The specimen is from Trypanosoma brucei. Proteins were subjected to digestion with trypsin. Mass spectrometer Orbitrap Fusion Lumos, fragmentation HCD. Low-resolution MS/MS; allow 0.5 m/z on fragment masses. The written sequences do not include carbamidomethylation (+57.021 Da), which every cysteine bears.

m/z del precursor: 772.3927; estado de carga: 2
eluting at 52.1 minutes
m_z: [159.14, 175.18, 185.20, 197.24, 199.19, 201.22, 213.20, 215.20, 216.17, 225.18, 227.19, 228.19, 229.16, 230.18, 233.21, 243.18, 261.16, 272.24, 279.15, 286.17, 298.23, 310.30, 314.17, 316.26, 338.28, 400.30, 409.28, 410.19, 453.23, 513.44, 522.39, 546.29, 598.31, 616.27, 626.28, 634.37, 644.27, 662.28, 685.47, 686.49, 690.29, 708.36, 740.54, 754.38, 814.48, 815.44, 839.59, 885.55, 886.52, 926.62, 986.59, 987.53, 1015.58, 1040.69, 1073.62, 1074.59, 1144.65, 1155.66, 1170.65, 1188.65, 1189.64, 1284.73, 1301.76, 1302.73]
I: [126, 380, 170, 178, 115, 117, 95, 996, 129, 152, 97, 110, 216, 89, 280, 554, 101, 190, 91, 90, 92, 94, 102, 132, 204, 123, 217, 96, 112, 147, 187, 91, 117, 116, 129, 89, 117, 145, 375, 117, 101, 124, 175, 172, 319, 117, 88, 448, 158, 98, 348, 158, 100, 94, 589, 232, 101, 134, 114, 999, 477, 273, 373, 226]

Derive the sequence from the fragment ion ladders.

Charge 2+ and m/z 772.3927 put the neutral mass of the precursor at 1542.771 Da.

Stepping through the y ions from the C-terminus, beginning from water plus a proton (19.018):
y1 175.18: +156.16 = R
y3 409.28: +234.10 = a gap consistent with A + Y, or F + S, or H + P, or M(+15.99) + S
y4 522.39: +113.11 = L/I
y5 685.47: +163.08 = Y
y6 814.48: +129.01 = E
y7 885.55: +71.07 = A
y8 986.59: +101.04 = T
y9 1073.62: +87.03 = S
y10 1188.65: +115.03 = D
y11 1301.76: +113.11 = L/I
What is left from the last y ion to MH+: 242.02 = a gap consistent with E + L/I, or K/Q + N

Sequence with mass gaps: [242.02]LDSTAEYL[234.10]R. Mass does not tell L from I, so L stands for either.

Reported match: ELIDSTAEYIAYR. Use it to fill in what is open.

- EL: calculated 242.127, observed 242.02
- AY: calculated 234.100, observed 234.10
The peptide's calculated mass is 1542.757 Da.

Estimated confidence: 0.99
Fragment matches: 175.18 -> y1, 215.20 -> a2, 225.18 -> b2-H2O, 243.18 -> b2, 338.28 -> y2 or b3-H2O, 409.28 -> y3, 453.23 -> b4-H2O, 522.39 -> y4, 685.47 -> y5, 686.49 -> y5 13C, 814.48 -> y6, 815.44 -> y6 13C, 885.55 -> y7, 886.52 -> y7 13C, 986.59 -> y8, 987.53 -> y8 13C, 1073.62 -> y9, 1074.59 -> y9 13C, 1170.65 -> y10-H2O, 1188.65 -> y10, 1189.64 -> y10 13C, 1284.73 -> y11-NH3, 1301.76 -> y11, 1302.73 -> y11 13C